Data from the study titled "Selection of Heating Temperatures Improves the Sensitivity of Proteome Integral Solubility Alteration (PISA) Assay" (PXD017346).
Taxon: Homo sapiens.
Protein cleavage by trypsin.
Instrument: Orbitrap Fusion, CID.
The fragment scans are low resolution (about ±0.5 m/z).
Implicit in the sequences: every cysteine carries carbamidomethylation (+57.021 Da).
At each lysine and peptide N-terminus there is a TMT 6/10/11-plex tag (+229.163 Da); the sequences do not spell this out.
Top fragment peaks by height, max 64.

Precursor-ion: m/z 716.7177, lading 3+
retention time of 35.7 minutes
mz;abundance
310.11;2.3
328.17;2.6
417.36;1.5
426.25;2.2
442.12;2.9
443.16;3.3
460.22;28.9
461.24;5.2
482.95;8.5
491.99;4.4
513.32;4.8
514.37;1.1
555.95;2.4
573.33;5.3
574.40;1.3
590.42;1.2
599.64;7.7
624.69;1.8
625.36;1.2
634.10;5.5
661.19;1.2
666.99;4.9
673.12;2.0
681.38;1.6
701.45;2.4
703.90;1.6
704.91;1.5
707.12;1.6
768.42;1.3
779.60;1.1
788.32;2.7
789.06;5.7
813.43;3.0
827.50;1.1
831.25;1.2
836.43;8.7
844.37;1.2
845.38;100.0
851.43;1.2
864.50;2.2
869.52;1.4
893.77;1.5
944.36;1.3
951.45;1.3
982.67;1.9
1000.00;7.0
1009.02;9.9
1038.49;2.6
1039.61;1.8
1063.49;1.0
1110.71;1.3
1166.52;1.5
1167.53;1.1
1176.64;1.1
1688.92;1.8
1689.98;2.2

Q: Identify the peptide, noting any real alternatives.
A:
  VLAPASTLQSSYQIPTEN (0.99)

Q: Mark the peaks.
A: 460.22: y4; 573.33: y5; 701.45: y6; 864.50: y7; 1038.49: y9; 1166.52: y10; 513.32: b3; 491.99: b8++; 1110.71: b9; 555.95: b9++; 599.64: b10++; 788.32: b13++; 845.38: b14++; 1009.02: b17++; 443.16: y4-NH3; 482.95: b8-H2O++; 634.10: b11-H2O++; 836.43: b14-H2O++ or b14-NH3++; 461.24: y4 M+1; 514.37: b3 M+1; 574.40: y5 M+1; 1039.61: y9 M+1; 1167.53: y10 M+1